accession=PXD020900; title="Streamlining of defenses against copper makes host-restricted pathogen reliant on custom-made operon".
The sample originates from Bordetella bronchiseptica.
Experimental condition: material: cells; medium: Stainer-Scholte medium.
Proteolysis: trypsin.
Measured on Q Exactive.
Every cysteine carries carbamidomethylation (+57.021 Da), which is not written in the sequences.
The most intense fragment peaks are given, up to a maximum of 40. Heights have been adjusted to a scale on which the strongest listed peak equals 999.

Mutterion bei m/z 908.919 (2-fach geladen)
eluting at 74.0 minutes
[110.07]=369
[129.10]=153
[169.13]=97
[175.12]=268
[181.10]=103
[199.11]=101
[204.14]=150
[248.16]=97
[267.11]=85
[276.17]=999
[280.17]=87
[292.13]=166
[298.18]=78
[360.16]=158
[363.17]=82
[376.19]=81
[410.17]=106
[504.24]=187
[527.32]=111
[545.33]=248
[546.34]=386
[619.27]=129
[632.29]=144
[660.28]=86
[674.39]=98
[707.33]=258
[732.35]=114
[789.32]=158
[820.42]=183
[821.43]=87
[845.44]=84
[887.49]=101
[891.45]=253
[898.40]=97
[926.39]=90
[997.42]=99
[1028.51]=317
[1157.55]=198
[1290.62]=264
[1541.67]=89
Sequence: IMDYHEHAIGTGTDTR
Conf.: 99%
Also possible: nothing close
Modifications: none; Molecular formula: C76H117N23O27S; Monoisotopic mass: 1815.8210 Da; Matched intensity: 54%; Bond coverage: 8 of 15; Protein: 2-isopropylmalate synthase (leuA, A0ABR4RF75); Residues: 499-514; Measured neutral mass: 1815.823 Da; Residues the ladder does not order: I1-D3, Y4-H5, G10-D14
Peaks accounted for: immonium H = 110.07 | y1 = 175.12 | int(HE) = 267.11 | y2 = 276.17 | b3 = 360.16 | y6-H2O = 632.29 | b5 = 660.28 | y7 = 707.33 | b6 = 789.32 | y8 = 820.42 | y9 = 891.45 | b7 = 926.39 | b8 = 997.42 | y10 = 1028.51 | y11 = 1157.55 | b14 = 1541.67